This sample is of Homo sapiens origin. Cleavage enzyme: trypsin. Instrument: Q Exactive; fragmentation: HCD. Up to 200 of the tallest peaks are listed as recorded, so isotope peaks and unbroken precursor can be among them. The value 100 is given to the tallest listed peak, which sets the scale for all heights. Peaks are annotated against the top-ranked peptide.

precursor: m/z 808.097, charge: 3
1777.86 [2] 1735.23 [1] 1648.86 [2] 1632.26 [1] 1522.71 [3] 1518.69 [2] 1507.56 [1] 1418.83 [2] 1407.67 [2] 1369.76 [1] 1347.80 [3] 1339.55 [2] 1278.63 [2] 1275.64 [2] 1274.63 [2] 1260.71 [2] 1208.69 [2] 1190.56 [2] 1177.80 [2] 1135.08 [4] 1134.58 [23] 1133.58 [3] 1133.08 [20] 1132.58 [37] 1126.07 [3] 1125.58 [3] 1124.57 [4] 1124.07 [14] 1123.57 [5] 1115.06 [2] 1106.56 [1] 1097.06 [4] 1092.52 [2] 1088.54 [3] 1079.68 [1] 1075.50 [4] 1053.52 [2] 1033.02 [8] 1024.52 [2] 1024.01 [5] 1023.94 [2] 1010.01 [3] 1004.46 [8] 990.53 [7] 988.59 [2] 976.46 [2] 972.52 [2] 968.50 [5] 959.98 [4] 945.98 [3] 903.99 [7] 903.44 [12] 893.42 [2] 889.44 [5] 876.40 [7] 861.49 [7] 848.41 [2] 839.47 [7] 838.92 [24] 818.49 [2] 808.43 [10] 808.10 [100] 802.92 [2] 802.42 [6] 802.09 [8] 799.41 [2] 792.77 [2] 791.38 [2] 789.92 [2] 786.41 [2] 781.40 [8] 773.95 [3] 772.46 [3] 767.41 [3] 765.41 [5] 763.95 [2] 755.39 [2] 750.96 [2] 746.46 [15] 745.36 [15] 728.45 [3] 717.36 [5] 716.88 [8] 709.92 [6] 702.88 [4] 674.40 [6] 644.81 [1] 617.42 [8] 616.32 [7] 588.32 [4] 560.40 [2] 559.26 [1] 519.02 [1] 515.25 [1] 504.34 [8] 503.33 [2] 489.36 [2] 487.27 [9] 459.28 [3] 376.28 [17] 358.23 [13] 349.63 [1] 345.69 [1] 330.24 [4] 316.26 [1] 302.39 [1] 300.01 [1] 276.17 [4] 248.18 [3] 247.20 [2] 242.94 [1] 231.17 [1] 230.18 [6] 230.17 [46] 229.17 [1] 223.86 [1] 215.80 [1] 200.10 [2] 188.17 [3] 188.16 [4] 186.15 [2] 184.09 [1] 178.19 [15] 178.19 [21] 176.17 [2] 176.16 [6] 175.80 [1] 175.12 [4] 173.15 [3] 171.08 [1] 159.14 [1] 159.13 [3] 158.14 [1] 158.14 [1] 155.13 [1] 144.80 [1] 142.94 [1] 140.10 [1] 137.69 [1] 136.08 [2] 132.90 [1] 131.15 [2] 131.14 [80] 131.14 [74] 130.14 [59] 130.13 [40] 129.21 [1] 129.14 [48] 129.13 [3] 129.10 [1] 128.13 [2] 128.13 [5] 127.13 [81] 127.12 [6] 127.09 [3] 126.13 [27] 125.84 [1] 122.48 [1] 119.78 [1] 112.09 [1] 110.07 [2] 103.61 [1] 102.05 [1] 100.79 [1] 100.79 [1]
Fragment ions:
808.10 → precursor+++
127.13 → reporter
131.14 → reporter
131.14 → reporter
130.14 → reporter
129.14 → reporter
230.17 → tag ion
130.13 → reporter
126.13 → reporter
838.92 → b10++
376.28 → y1
745.36 → b4
746.46 → y4
358.23 → b1
903.44 → b11++
808.43 → precursor+++ 13C
487.27 → b2
802.09 → precursor-H2O+++
504.34 → y2
617.42 → y3
716.88 → b8++
781.40 → b9++
1004.46 → b6
876.40 → b5
903.99 → y11++
861.49 → y5
990.53 → y6
616.32 → b3
839.47 → y10++
709.92 → y8++
674.40 → y7++
127.12 → reporter
802.42 → precursor-H2O+++ 13C
717.36 → a4
128.13 → reporter
1024.01 → b13++
968.50 → y12++
959.98 → b12++
1075.50 → b7
330.24 → a1
588.32 → a3
1347.80 → y7
773.95 → y9++
129.13 → reporter
728.45 → y4-H2O
459.28 → a2
848.41 → a5
976.46 → a6
131.15 → reporter
128.13 → reporter
972.52 → y6-H2O
1024.52 → b13++ 13C
1418.83 → y8
200.10 → internal-QA
231.17 → tag ion 13C
102.05 → Imm-E
ID: (+229.16)-QEEEMQAK(+229.16)EDELQK(+229.16) (99%)
Modified residues: a TMT 6/10/11-plex tag on the N-terminus, a TMT 6/10/11-plex tag on K8 and a TMT 6/10/11-plex tag on K14; Elemental formula: C94[13C]12H175N22[15N]3O36S; Theoretical neutral mass: 2421.2666 Da; Source protein: Myosin-11 (MYH11, P35749); Location: 850-863; Species: Homo sapiens; Observed mass: 2421.269 Da; Order taken from the database: none